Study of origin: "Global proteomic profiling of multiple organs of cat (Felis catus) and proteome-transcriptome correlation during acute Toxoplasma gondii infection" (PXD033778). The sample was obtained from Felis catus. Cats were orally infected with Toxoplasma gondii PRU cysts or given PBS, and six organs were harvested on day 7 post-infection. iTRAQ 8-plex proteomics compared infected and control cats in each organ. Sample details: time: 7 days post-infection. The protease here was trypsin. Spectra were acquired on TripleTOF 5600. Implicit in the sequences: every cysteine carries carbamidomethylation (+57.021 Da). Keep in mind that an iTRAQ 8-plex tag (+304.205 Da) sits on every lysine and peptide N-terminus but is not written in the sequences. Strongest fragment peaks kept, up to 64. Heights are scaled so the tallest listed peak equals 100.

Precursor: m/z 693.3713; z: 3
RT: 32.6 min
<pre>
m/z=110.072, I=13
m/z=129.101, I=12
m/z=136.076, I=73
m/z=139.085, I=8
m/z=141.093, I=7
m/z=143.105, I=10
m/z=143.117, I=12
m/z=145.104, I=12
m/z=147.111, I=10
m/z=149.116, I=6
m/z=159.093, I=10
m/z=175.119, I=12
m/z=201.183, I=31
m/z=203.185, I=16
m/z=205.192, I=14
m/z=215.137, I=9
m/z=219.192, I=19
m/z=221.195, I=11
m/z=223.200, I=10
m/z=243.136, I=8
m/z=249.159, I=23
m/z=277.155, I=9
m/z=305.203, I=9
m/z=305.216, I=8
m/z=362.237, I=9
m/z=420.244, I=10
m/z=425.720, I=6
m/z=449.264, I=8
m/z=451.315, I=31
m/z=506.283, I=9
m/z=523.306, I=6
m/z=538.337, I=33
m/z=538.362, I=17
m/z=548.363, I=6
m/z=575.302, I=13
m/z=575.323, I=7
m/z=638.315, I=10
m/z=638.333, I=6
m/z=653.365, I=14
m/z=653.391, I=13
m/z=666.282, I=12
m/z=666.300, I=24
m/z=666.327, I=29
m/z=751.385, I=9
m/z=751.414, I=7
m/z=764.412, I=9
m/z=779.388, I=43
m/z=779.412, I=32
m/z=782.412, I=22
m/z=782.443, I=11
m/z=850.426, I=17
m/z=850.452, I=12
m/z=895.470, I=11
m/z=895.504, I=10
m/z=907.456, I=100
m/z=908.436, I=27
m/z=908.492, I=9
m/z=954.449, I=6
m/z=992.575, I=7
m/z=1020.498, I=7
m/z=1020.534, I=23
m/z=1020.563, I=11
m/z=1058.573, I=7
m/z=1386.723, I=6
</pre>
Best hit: GSGCLAGIYLEDSK (prob. 0.99)
PTMs: only the fixed ones | Elemental formula: C76[13C]14H148N22[15N]2O29S | Stretches of unproven order: D12-S13
Labelled peaks:
907.46  b7
136.08  imm. Y
779.41  b5
451.32  y1
666.33  b4
1020.53  b8
249.16  int. IY-CO
782.41  y4
850.43  y13-NH3²⁺
653.37  y3
850.45  b6
895.50  y5
277.16  int. IY
362.24  b1
506.28  b3
764.41  y4-H2O
449.26  b2
1058.57  y6